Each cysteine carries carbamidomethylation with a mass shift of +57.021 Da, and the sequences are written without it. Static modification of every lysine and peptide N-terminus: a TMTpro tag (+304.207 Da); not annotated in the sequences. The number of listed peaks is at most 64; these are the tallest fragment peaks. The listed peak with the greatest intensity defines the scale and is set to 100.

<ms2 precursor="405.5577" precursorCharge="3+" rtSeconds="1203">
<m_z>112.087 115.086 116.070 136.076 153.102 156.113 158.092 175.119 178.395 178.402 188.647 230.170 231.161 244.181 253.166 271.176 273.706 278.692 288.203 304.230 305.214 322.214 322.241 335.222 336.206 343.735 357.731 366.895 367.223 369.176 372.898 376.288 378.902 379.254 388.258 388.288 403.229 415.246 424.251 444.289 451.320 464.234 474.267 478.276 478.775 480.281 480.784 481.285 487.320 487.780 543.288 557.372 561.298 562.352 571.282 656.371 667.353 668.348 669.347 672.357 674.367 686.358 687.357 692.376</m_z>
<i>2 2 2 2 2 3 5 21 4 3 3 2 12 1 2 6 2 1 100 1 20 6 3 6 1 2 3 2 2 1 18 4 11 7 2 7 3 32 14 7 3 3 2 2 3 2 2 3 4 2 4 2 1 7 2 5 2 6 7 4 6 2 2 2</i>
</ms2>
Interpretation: RLS[+79.9663]ADIR
Match confidence: high, 99%
Mods: phosphorylation on S3 | Chemical formula: C42[13C]7H89N14[15N]2O17P | Calculated mass: 1213.6505 Da | Error: +0.7 ppm | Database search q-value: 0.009 | Protein match: Microtubule-associated serine/threonine-protein kinase 3 (MAST3, O60307) | Organism: Homo sapiens | Measured neutral mass: 1213.651 Da
Peaks accounted for: 175.119 (y1 +R), 288.203 (y2 +I), 403.229 (y3 +D), 474.267 (y4 +A), 231.161 (b1^2 +R), 464.234 (b5^2), 158.092 (y1-NH3), 271.176 (y2-NH3), 543.288 (y5-H3PO4), 656.371 (y6-H3PO4), 557.372 (b2-NH3), 322.214 (b3-H3PO4^2), 357.731 (b4-H3PO4^2), 415.246 (b5-H3PO4^2), 372.898 (parent-H3PO4^3), 112.087 (imm R-NH3), 305.214 (whole tag)

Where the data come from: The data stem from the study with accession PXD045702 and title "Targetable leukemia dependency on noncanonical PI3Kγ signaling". Source organism: Homo sapiens. Conditions of this sample: extract: phosphopeptide enrichment (Fe-NTA). Peptides were produced with trypsin as the protease. MS/MS on Orbitrap Fusion Lumos, fragmentation by HCD.